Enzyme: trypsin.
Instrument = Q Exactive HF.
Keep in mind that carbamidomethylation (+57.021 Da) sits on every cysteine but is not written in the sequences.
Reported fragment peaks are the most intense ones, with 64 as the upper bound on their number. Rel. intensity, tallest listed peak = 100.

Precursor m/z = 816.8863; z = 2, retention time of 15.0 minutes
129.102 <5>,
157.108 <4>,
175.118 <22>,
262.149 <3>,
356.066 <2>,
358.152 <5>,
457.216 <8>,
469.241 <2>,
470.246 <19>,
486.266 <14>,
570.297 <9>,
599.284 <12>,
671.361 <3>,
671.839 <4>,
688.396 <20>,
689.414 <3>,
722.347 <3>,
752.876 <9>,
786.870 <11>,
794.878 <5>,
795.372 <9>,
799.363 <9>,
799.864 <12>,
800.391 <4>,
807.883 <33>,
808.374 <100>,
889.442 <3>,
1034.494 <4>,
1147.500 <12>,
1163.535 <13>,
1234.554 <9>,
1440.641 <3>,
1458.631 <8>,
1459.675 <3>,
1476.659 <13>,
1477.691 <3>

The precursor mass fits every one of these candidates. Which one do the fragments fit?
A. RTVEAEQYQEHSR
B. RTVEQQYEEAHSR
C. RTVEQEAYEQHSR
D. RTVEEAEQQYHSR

Answer B: RTVEQQYEEAHSR. Compare the matched b and y ions: 6 for A, 10 for B, 6 for C and 6 for D.

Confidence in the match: 0.99
Fragment annotation:
| m/z | ion |
|---|---|
| 157.108 | y1-H2O |
| 175.118 | y1 |
| 262.149 | y2 |
| 469.241 | b4-NH3 |
| 470.246 | y4 |
| 486.266 | b4 |
| 599.284 | y5 |
| 807.883 | precursor-H2O(2+) |
| 808.374 | precursor-NH3(2+) |
| 1034.494 | b8 |
| 1147.500 | y9 |
| 1163.535 | b9 |
| 1234.554 | b10 |
| 1440.641 | b12-H2O |
| 1458.631 | b12 |
| 1476.659 | y12 |